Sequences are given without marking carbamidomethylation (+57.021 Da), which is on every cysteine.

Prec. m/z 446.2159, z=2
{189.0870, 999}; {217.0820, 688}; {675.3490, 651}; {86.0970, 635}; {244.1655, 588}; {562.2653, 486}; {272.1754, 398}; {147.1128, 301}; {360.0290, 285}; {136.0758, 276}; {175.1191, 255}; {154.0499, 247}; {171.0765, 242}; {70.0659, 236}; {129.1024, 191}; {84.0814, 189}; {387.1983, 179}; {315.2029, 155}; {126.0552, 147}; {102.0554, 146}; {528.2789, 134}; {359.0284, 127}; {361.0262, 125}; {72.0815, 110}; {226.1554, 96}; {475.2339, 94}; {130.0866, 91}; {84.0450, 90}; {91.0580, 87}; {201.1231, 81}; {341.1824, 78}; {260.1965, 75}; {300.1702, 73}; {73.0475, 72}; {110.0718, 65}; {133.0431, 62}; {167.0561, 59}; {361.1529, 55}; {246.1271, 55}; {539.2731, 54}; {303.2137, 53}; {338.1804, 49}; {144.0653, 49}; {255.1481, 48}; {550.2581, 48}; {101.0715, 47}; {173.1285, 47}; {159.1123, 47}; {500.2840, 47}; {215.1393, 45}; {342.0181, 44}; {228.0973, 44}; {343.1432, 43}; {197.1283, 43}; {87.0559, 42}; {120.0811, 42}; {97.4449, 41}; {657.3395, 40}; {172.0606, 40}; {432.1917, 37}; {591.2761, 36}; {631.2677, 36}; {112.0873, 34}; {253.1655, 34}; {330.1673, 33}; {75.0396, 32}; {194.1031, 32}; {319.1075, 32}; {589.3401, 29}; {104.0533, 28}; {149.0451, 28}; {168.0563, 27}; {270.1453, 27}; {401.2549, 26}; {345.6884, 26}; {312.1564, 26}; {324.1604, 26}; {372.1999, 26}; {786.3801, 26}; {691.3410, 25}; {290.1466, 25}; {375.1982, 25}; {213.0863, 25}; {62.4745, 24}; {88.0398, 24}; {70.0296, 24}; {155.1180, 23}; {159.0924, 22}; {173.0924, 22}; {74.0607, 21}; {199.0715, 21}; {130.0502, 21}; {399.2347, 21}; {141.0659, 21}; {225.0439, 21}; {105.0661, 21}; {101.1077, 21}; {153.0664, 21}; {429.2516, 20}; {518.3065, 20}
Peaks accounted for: 189.0870: a2; 217.0820: b2; 675.3490: y6; 86.0970: imm L/I; 244.1655: y2; 562.2653: y5; 147.1128: y1; 70.0659: imm P; 129.1024: y1-18; 84.0814: imm K-17; 315.2029: y3; 102.0554: imm E; 226.1554: y2-18; 475.2339: y4; 130.0866: y1-17; 84.0450: imm E-18; 201.1231: internal LS; 133.0431: imm C(cam); 361.1529: internal LSC; 338.1804: y6^2; 173.1285: internal LS-28; 343.1432: internal LSC-18; 657.3395: y6-18; 432.1917: internal LSCA; 330.1673: b3; 319.1075: internal SCA; 312.1564: b3-18; 786.3801: y7-18; 199.0715: b2-18; 101.1077: imm K
Ranking:
- SELSCAPK (99%)
Modified residues: only the fixed ones | Monoisotopic mass: 890.4168 Da | Matched intensity: 57% | Backbone bonds with an ion: 6 of 7 | Organism: Mus musculus | Precursor neutral mass: 890.417 Da

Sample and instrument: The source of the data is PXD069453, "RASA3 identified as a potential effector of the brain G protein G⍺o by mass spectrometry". Biological source: Mus musculus. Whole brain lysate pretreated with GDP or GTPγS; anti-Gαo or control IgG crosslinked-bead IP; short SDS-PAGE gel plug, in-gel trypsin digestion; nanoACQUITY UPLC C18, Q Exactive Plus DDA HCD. Recorded for this sample: material: whole brain lysate immunoprecipitate; treatment: anti-Gαo IP, GTPγS; dose: 100 µM nucleotide; extract: gel plug in-gel tryptic digest. The digest was prepared with trypsin. How were the spectra acquired? On Q Exactive Plus, using HCD.